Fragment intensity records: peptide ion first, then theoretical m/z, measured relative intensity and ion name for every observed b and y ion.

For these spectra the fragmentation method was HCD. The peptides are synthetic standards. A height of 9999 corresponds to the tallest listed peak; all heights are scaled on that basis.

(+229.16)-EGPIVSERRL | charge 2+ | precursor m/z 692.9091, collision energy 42
288.203, 5136 [y2]
359.213, 9999 [b1]
416.234, 5278 [b2]
444.304, 2500 [y3]
485.296, 695 [y8++]
513.287, 1389 [b3]
513.806, 2084 [y9++]
549.311, 2221 [b8++]
626.371, 5278 [b4]
627.362, 5414 [b9++]
725.440, 4306 [b5]
759.447, 695 [y6]
812.472, 2361 [b6]
941.514, 3332 [b7]
1026.605, 1666 [y9]

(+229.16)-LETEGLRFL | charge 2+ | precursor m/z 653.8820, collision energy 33
132.102, 300 [y1]
279.170, 2700 [y2]
343.254, 3100 [b1]
435.271, 500 [y3]
472.297, 3501 [b2]
514.801, 9999 [b7++]
548.355, 200 [y4]
573.345, 1200 [b3]
588.335, 2300 [b8++]
605.377, 5200 [y5]
702.387, 4599 [b4]
734.420, 600 [y6]
759.409, 2800 [b5]
835.467, 2400 [y7]
872.493, 1500 [b6]
964.510, 2500 [y8]

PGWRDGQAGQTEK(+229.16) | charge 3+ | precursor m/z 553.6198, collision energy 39
155.081, 1100 [b2]
249.135, 100 [b4++]
253.163, 100 [y2++]
303.687, 400 [y3++]
306.648, 900 [b5++]
335.159, 200 [b6++]
376.276, 9999 [y1]
399.188, 3601 [b7++]
434.707, 1500 [b8++]
463.217, 1100 [b9++]
497.262, 500 [b4]
505.318, 7201 [y2]
527.247, 800 [b10++]
606.366, 8598 [y3]
612.289, 900 [b5]
659.849, 200 [y10++]
669.310, 700 [b6]
734.425, 700 [y4]
752.889, 600 [y11++]
781.400, 1800 [y12++]
791.446, 1000 [y5]
797.369, 2099 [b7]
862.483, 300 [y6]
868.406, 800 [b8]
925.427, 1800 [b9]
1053.486, 300 [b10]

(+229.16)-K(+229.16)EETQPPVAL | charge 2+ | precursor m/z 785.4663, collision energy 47
132.102, 1633 [y1]
203.139, 2244 [y2]
302.207, 408 [y3]
399.260, 2551 [y4]
496.313, 3876 [y5]
537.813, 9999 [b5++]
586.340, 1837 [b6++]
587.428, 3368 [b1]
716.471, 2244 [b2]
845.513, 3164 [b3]
946.561, 1633 [b4]
1074.620, 1224 [b5]

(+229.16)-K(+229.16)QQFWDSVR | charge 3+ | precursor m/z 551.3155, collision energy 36
175.119, 7402 [y1]
274.187, 500 [y2]
294.218, 1500 [b1++]
358.247, 1600 [b2++]
361.219, 8798 [y3]
422.276, 3000 [b3++]
476.246, 800 [y4]
495.810, 3000 [b4++]
587.428, 400 [b1]
588.850, 1100 [b5++]
646.364, 9999 [b6++]
662.326, 1200 [y5]
689.880, 3601 [b7++]
739.414, 1300 [b8++]
809.394, 1000 [y6]
843.545, 100 [b3]
937.453, 400 [y7]
990.614, 100 [b4]
1065.511, 700 [y8]

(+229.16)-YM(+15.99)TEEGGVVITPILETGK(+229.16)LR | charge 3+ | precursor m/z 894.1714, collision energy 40
175.119, 1600 [y1]
288.203, 300 [y2]
351.745, 200 [y4++]
393.234, 2099 [b1]
402.269, 900 [y5++]
466.790, 200 [y6++]
523.332, 600 [y7++]
540.269, 1000 [b2]
579.874, 300 [y8++]
628.400, 3999 [y9++]
641.317, 700 [b3]
678.924, 1300 [y10++]
702.482, 900 [y4]
735.466, 400 [y11++]
770.359, 1300 [b4]
785.000, 300 [y12++]
803.530, 2600 [y5]
899.402, 1000 [b5]
932.573, 1899 [y6]
956.423, 700 [b6]
1013.445, 7099 [b7]
1045.657, 2700 [y7]
1112.513, 4699 [b8]
1158.741, 1200 [y8]
1211.582, 1500 [b9]
1255.794, 9999 [y9]
1324.666, 200 [b10]
1356.841, 2600 [y10]
1469.925, 1500 [y11]
1568.994, 800 [y12]
1782.105, 100 [y15]

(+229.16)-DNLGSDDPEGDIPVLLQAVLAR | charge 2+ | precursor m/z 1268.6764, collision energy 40
175.119, 2099 [y1]
246.156, 400 [y2]
345.197, 4399 [b1]
359.240, 700 [y3]
458.309, 500 [y4]
459.240, 5000 [b2]
529.346, 1000 [y5]
572.324, 2700 [b3]
629.346, 1999 [b4]
657.404, 700 [y6]
716.378, 900 [b5]
770.488, 1000 [y7]
831.405, 4599 [b6]
883.572, 700 [y8]
946.432, 9999 [b7]
982.641, 300 [y9]
1043.484, 200 [b8]
1079.693, 3999 [y10]
1172.527, 600 [b9]
1192.778, 6801 [y11]
1229.548, 200 [b10]
1307.805, 400 [y12]
1344.575, 3300 [b11]
1364.826, 1700 [y13]
1457.659, 1200 [b12]
1493.869, 200 [y14]
1590.921, 7597 [y15]
1653.781, 200 [b14]
1705.948, 700 [y16]
1820.975, 100 [y17]
1908.007, 100 [y18]
1965.029, 300 [y19]

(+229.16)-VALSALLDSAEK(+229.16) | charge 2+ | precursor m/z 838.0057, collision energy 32
329.239, 7402 [b1]
376.276, 5297 [y1]
400.276, 6401 [b2]
505.318, 2199 [y2]
513.360, 6298 [b3]
576.355, 1500 [y3]
600.392, 3899 [b4]
663.387, 9999 [y4]
671.429, 4199 [b5]
778.414, 4599 [y5]
784.513, 4899 [b6]
891.498, 4199 [y6]
897.597, 2600 [b7]
1004.583, 2500 [y7]
1012.624, 5097 [b8]
1075.620, 1999 [y8]
1099.656, 600 [b9]
1162.652, 3798 [y9]
1170.693, 400 [b10]
1275.736, 1800 [y10]
1299.736, 1200 [b11]
1346.773, 3300 [y11]